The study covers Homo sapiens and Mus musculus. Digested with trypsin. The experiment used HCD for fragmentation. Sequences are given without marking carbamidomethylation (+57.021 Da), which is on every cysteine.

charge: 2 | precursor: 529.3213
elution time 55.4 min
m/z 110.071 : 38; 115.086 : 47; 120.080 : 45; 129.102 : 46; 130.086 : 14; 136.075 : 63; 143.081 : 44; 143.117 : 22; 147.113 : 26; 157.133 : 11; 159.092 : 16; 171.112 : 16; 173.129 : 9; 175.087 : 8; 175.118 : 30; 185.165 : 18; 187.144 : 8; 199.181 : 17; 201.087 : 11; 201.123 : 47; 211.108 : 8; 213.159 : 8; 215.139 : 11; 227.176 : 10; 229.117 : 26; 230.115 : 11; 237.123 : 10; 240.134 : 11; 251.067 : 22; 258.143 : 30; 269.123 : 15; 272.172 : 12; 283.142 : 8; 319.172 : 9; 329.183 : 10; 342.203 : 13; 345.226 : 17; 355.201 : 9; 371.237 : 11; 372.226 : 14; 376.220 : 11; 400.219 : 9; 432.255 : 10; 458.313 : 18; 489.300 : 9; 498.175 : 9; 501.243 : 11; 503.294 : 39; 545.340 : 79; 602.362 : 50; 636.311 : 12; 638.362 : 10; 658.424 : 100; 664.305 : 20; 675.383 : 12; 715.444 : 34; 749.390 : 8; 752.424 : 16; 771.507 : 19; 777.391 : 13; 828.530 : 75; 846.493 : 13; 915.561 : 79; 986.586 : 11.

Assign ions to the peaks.
a2 115.086
b2 143.081
y1 175.118
b3 230.115
internal-SGL-H2O 240.134
internal-SGL 258.143
b4-H2O 269.123
internal-ASGL 329.183
y3 345.226
a5 372.226
b5 400.219
y4 458.313
y5 545.340
y6 658.424
b9-H2O 752.424
y7 771.507
y8 828.530
y9 915.561

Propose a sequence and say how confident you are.
AASGLLSIGLR 0.99

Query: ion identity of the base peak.
The peak at m/z 658.424 is assigned to y6, which represents the last 6 residues (LSIGLR), charge 1+.